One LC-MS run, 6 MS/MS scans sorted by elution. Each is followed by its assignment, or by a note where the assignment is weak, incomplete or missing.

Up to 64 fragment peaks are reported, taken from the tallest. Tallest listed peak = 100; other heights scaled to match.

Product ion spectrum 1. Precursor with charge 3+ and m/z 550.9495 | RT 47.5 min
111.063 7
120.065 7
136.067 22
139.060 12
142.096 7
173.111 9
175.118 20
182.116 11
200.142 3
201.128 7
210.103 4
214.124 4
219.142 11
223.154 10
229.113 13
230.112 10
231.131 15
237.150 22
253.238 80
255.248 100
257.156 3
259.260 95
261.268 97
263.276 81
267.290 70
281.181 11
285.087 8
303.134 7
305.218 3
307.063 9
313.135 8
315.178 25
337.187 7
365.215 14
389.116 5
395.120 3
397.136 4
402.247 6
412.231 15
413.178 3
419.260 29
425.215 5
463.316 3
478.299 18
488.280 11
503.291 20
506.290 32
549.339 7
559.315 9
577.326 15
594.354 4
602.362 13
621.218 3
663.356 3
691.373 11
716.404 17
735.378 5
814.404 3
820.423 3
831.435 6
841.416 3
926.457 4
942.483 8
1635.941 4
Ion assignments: {"y1": 175.118, "y2-17": 257.156, "y3": 402.247, "b1": 419.260, "a2": 478.299, "b2-18": 488.280, "y4": 503.291, "b2": 506.290, "a3": 549.339, "b3-18": 559.315, "b3": 577.326, "y5": 602.362, "b4": 691.373, "y6": 716.404, "y7-17": 814.404, "b5": 820.423, "y7": 831.435}
What it could be:
- (+304.21)-NSANEDNVTQVR, 99%
Mods: a TMTpro tag on the N-terminus
Mass error: -1.6 ppm
Stretches of unproven order: Q10-V11

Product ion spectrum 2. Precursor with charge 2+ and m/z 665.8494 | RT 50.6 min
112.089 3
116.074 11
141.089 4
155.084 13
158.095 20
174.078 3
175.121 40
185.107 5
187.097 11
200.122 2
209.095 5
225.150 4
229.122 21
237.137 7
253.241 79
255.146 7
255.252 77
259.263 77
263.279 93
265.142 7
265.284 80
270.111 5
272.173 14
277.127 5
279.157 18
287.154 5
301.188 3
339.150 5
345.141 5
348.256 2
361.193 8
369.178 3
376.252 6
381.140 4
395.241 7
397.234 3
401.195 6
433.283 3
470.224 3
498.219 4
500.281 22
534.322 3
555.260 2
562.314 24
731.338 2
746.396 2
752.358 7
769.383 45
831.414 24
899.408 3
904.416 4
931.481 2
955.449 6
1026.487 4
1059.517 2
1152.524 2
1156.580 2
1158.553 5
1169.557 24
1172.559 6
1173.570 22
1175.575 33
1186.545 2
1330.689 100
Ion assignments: {"y1-17": 158.095, "y1": 175.121, "y2-17": 255.146, "y2": 272.173, "a1": 348.256, "internal-PGDV": 369.178, "b1": 376.252, "internal-PGDVE": 498.219, "y4": 500.281, "a3": 534.322, "b3": 562.314, "y7-17": 752.358, "y7": 769.383, "b6": 831.414, "y9": 955.449, "b8": 1059.517, "b9": 1156.580, "parent": 1330.689}
What it could be:
- (+304.21)-AGEPGDVEPR, 98%
Mods: a TMTpro tag on the N-terminus
Mass error: -0.5 ppm
Stretches of unproven order: G2-E3, P4-D6, V7-E8

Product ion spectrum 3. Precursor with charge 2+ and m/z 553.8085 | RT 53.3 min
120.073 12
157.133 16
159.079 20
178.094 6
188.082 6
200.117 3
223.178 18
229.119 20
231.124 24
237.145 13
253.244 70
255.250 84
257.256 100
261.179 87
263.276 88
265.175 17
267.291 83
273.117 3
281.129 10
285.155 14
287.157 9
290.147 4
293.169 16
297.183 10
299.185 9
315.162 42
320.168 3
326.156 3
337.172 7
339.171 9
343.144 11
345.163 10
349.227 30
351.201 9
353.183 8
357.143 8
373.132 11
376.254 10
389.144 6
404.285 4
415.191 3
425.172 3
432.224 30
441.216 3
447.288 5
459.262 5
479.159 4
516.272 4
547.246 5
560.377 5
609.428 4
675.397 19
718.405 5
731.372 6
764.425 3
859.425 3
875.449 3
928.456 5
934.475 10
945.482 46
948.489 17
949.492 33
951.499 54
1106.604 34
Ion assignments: {"y2-17": 273.117, "y2": 290.147, "b1": 376.254, "y4-17": 415.191, "y4": 432.224, "b2": 447.288, "y5": 547.246, "b3": 560.377, "b4": 675.397, "y7": 731.372}
What it could be:
- (+304.21)-AALDAADR, 60%

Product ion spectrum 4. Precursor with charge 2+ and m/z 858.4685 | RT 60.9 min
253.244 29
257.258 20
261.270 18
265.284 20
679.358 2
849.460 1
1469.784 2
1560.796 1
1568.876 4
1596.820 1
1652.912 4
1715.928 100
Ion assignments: {"b4": 679.358, "parent-18^2": 849.460, "b9": 1469.784, "b10": 1568.876, "parent": 1715.928}
What it could be:
- (+304.21)-TTGDETGAK(+304.21)VE, 85%
Mods: a TMTpro tag on the N-terminus and a TMTpro tag on K9
Mass error: -0.6 ppm
Stretches of unproven order: T1-D4, E5-K9

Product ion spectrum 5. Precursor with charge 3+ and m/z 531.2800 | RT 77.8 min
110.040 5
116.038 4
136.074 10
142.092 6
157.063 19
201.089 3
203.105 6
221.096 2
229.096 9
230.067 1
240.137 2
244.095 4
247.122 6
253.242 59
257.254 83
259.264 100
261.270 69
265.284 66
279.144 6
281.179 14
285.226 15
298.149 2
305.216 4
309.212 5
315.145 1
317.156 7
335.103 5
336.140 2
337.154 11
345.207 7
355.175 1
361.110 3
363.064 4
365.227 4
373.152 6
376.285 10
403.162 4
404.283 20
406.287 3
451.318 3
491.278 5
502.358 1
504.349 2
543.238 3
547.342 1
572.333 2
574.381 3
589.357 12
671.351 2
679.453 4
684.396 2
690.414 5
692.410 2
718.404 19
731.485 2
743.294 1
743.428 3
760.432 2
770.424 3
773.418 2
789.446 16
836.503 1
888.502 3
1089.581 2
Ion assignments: {"y2-18": 244.095, "whole tag": 305.216, "a1": 376.285, "b1": 404.283, "a2": 504.349, "b3-17": 572.333, "b3": 589.357, "b4": 718.404, "b5": 789.446, "b6": 888.502, "b8": 1089.581}
What it could be:
- (+304.21)-VQGEAVSNIQEN, 60%

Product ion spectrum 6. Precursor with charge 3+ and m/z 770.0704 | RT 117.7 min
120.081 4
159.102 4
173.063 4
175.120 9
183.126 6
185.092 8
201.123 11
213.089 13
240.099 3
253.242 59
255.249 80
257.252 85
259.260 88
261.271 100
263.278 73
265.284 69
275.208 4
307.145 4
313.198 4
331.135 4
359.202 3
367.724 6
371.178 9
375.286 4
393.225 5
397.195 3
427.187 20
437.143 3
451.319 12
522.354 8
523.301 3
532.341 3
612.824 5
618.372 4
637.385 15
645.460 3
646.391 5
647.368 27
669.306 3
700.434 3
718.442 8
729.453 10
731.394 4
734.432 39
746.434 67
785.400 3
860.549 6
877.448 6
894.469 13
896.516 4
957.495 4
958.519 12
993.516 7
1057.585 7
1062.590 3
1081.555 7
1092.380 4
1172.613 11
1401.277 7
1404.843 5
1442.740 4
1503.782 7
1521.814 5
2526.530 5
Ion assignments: {"y4^2": 367.724, "y1": 451.319, "y2": 522.354, "y3": 637.385, "b3": 647.368, "internal-PDVDLE": 669.306, "a4": 718.442, "y4": 734.432, "b4": 746.434, "y5-17": 877.448, "y5": 894.469, "b6": 958.519, "b7": 1057.585, "b8": 1172.613}
What it could be:
- (+304.21)-NVEVPDVDLEC(+57.02)PDAK(+304.21), 99%
Mods: a TMTpro tag on the N-terminus, carbamidomethylation on C11 and a TMTpro tag on K15
Mass error: -0.9 ppm
Stretches of unproven order: N1-E3, P5-D6, L9-E10

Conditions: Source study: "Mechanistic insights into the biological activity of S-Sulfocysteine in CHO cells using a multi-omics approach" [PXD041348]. Organism: Cricetulus griseus. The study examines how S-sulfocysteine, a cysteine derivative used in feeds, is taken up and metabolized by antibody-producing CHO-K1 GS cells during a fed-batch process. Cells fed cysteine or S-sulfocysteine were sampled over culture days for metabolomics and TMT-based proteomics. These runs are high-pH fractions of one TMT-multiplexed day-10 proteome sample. Digestion of the proteins employed trypsin. Source instrument: timsTOF Pro.